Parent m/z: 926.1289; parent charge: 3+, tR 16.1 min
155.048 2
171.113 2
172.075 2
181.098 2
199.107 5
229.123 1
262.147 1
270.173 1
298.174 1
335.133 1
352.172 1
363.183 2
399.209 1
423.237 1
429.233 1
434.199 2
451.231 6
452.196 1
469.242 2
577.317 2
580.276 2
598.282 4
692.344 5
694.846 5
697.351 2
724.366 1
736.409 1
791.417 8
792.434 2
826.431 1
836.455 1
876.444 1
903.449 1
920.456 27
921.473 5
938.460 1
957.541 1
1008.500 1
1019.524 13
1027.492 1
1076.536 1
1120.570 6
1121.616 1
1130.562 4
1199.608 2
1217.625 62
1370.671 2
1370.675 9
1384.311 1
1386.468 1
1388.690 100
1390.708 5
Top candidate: [-17.0265]-QIHSRYVYDSRGNPTVEVDLTTDK
Probability correct: 0.90
Not ruled out: nothing close
PTMs: cyclisation to pyroglutamate on the N-terminus
Molecular formula: C120H186N34O42
Monoisotopic mass: 2775.3464 Da
Precursor mass error: +6.7 ppm
Explained intensity: 49%
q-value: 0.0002
Measured neutral mass: 2775.365 Da
Marked peaks:
y3	363.183
y5	577.317
y6	692.344
y7	791.417
y8	920.456
y9	1019.524
y10	1120.570
y11	1217.625
b11++	694.846
y11-H2O	1199.608
y13-H2O	1370.675
b11-H2O	1370.671
internal PT-CO	171.113
internal PT-H2O	181.098
internal PT	199.107
internal PTV	298.174
internal TVEV	429.233

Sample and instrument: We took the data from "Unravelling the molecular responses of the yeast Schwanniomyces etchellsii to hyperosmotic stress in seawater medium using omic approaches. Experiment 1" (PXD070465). The sample: organism: Schwanniomyces etchellsii; strain: CECT 11406; material: yeast cells. Digest: trypsin. The spectra were recorded on TripleTOF 6600+.